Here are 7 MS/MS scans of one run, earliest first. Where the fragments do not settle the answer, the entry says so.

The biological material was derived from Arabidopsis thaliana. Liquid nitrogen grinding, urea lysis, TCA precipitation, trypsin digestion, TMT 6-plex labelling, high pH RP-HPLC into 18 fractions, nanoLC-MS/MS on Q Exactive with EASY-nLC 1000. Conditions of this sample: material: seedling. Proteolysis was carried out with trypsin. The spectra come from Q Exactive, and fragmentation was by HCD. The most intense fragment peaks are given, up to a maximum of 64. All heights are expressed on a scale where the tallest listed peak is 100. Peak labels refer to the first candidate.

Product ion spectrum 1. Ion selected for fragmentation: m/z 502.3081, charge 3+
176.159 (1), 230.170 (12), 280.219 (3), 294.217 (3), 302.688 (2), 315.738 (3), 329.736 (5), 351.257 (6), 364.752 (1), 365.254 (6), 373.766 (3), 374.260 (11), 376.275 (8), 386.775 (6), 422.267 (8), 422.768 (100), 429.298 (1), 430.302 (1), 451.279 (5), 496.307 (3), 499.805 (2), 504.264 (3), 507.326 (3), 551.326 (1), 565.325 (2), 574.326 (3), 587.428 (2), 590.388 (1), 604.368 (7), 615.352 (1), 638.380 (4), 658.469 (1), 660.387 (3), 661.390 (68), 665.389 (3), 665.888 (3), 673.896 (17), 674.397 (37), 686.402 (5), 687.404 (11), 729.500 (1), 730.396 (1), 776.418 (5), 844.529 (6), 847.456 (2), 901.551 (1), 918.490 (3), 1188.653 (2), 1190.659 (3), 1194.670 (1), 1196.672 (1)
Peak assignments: none made
Putative IDs: no reliable match

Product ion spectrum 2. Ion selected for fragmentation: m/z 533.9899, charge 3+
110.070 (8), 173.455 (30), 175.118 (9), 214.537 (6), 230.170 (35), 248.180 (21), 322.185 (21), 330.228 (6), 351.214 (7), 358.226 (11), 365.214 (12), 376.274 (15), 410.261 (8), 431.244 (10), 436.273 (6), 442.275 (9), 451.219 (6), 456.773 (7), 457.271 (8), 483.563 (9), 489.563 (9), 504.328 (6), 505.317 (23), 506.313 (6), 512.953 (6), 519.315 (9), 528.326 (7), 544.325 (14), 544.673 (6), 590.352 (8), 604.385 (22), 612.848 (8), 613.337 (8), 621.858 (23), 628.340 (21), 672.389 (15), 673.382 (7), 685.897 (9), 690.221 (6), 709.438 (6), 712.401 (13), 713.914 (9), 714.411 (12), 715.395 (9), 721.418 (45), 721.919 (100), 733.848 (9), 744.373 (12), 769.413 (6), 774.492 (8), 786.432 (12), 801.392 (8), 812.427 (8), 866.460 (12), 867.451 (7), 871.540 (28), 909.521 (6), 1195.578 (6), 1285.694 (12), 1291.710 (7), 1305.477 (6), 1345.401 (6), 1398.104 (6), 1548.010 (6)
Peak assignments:
y1: 376.27
y2: 505.32
y3: 604.39
y5: 774.49
y6: 871.54
y6^2+: 436.27
b1: 358.23
b4^2+: 365.21
b9^2+: 612.85
b4-NH3: 712.40
b6-NH3: 866.46
a1: 330.23
tag ion: 230.17
Putative IDs: {"(tmt)-QSQRPGLVEK(tmt)": "85%"}
Molecular formula: C64[13C]8H124N18[15N]2O20; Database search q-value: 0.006
Probable co-eluting peptide: (tmt)-GGSLQNPSPTAPSR (3+, m/z 533.29): y1 175.12, b3 431.24, b4 544.33, y6 628.34, b5 672.39, b6 786.43, y8 812.43

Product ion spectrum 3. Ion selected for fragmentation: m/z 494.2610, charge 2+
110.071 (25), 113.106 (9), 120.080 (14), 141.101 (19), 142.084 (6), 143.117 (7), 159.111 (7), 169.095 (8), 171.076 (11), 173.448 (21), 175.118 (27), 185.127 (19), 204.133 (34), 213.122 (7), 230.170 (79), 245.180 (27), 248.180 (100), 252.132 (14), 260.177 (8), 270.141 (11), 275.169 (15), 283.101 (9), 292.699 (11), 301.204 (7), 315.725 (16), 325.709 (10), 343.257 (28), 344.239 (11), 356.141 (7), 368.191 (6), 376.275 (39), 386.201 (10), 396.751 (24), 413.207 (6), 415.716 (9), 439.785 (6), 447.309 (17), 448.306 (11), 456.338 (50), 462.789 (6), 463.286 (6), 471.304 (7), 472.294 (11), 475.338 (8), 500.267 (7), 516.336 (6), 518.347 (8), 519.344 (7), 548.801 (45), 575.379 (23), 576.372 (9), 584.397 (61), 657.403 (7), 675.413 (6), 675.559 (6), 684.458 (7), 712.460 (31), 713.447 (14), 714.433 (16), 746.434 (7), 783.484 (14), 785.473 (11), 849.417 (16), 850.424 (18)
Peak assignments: none made
Putative IDs: unknown

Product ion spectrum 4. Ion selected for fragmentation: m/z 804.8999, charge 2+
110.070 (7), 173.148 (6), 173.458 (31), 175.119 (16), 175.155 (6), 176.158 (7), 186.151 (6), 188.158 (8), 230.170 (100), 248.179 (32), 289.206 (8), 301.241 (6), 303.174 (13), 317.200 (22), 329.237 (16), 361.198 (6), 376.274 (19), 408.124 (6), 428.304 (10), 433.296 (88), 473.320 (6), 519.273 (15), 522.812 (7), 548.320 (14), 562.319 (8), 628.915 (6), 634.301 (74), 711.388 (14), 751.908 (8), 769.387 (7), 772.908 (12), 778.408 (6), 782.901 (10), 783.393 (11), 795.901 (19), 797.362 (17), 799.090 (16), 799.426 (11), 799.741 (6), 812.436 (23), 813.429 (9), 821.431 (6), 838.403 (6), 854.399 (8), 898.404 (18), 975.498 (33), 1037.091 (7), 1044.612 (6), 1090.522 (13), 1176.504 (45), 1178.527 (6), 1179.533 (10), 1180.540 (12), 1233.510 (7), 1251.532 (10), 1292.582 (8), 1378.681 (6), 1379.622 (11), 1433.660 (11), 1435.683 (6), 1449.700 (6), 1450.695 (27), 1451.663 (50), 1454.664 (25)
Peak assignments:
y1: 376.27
y2: 433.30
y3: 548.32
y4: 711.39
y9: 1292.58
b1: 317.20
b6: 898.40
b8: 1176.50
b9: 1233.51
a1: 289.21
precursor-H2O^2+: 795.90
tag ion: 230.17
Putative IDs: {"(tmt)-SYSSPM(ox)YDGK(tmt)": "55%"}

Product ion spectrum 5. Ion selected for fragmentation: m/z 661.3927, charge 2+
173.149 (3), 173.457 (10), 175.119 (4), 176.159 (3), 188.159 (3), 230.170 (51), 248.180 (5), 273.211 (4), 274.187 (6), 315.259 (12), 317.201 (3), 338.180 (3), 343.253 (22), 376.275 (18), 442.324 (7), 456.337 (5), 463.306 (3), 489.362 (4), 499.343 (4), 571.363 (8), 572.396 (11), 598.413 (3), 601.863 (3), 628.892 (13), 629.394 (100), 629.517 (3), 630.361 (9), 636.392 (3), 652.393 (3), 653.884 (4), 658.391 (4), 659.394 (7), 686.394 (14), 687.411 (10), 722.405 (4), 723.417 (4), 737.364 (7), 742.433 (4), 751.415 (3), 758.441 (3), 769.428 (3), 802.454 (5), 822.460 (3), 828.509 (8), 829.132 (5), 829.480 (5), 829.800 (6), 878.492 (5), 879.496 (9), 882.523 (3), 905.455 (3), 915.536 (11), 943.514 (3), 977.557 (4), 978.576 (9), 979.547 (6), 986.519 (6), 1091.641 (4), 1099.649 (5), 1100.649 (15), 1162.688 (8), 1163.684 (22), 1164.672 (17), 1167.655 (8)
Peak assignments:
y1: 376.28
y2: 489.36
y3: 636.39
y4: 751.42
y6: 979.55
b1: 343.25
b2: 456.34
b3: 571.36
b4: 686.39
y3-CH4SO: 572.40
y5-CH4SO: 802.45
y6-CH4SO: 915.54
b5-CH4SO: 769.43
a1: 315.26
precursor-CH4SO^2+: 629.39
precursor-H2O^2+: 652.39
tag ion: 230.17
Putative IDs: {"(tmt)-IIDDM(ox)IK(tmt)": "85%"}
Molecular formula: C53[13C]8H106N10[15N]2O17S; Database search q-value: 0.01
Probable co-eluting peptide: (tmt)-LVGVC(cam)VSK(tmt) (2+, m/z 660.41): b2 442.32, y2 463.31, b3 499.34, b4 598.41, y4 722.41, b5 758.44, y6 878.49, y7 977.56

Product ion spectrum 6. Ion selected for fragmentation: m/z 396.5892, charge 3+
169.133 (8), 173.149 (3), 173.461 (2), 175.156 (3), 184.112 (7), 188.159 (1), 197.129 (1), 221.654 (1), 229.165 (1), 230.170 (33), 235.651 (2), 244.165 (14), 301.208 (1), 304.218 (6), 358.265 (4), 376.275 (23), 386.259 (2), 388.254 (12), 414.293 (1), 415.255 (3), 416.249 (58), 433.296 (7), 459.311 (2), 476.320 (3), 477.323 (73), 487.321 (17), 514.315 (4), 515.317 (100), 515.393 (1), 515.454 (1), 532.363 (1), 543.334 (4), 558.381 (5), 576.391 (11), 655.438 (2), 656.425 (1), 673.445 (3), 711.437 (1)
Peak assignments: none made
Putative IDs: unknown

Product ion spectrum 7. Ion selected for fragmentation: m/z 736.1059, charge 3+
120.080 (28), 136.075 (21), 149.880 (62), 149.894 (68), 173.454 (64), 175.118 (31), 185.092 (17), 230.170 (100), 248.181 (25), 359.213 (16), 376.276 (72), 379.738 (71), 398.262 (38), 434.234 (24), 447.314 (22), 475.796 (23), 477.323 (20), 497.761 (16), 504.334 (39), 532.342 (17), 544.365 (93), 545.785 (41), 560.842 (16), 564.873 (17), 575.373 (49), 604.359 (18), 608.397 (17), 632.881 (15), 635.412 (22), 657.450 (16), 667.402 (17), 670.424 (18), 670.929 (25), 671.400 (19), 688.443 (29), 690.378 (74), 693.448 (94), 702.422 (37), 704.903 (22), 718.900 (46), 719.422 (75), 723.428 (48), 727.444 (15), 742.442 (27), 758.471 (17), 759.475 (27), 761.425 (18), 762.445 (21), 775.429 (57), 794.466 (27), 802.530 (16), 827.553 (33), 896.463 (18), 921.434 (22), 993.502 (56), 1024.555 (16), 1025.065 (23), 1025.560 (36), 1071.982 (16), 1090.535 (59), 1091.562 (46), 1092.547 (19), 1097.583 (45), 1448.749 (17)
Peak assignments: none made
Putative IDs: no peptide assigned